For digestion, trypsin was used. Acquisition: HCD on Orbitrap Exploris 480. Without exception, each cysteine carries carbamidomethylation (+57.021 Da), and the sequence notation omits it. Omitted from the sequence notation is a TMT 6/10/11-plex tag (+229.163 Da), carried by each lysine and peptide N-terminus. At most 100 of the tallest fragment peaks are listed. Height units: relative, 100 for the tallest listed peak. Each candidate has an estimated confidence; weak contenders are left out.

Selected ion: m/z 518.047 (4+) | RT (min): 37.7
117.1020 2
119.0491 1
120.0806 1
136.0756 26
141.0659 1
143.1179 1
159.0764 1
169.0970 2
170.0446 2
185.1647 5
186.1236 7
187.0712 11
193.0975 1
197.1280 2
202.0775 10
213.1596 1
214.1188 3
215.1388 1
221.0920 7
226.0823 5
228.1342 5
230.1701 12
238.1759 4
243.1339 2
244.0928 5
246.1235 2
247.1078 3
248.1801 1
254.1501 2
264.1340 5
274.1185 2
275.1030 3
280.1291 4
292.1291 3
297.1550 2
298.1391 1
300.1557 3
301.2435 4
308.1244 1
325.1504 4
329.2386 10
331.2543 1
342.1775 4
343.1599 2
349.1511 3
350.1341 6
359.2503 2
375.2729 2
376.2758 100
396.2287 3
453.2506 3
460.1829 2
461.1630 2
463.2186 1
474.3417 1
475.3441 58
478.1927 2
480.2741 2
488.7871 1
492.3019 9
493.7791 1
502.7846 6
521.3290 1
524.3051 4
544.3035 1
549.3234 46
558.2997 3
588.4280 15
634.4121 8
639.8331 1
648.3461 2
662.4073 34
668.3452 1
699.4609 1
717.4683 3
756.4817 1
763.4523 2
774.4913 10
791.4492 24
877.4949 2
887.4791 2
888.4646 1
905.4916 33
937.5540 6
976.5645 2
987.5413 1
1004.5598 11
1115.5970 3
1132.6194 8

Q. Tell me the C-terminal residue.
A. Lysine (K).

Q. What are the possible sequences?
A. VYGLENVQYGELVK, probability 99%

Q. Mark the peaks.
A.
mz,ion
376.2758,y1
475.3441,y2
549.3234,b3
662.4073,b4
905.4916,b6
136.0756,immonium Y
791.4492,b5
588.4280,y3
230.1701,cleaved tag
1004.5598,b7
187.0712,int(GE)
774.4913,y5
329.2386,b1
492.3019,b2
634.4121,a4
1132.6194,b8
186.1236,int(NV-CO)
221.0920,int(YG)
350.1341,int(YGE)
937.5540,y6
244.0928,int(EN)
228.1342,int(VQ)
185.1647,int(LV-CO)
264.1340,int(QY-CO)
226.0823,int(EN-H2O)
325.1504,int(ENV-H2O)
342.1775,int(NVQ)
301.2435,a1
238.1759,y2^2
524.3051,y7-H2O^2
214.1188,int(NV)
292.1291,int(QY)
349.1511,int(QYG)
717.4683,y4
300.1557,int(GLE)
1115.5970,b8-NH3
478.1927,int(QYGE)
976.5645,a7
877.4949,a6
763.4523,a5
887.4791,b6-H2O
243.1339,int(LE)
359.2503,y1-NH3
343.1599,int(ENV)
521.3290,a3
193.0975,int(YG-CO)
888.4646,b6-NH3
756.4817,y5-H2O
213.1596,int(LV)
463.2186,int(YGLE)
699.4609,y4-H2O
987.5413,b7-NH3
215.1388,int(LE-CO)
159.0764,int(GE-CO)

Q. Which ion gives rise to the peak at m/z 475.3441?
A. It is y2 at m/z 475.3441: the last 2 residues (VK), charge 1+.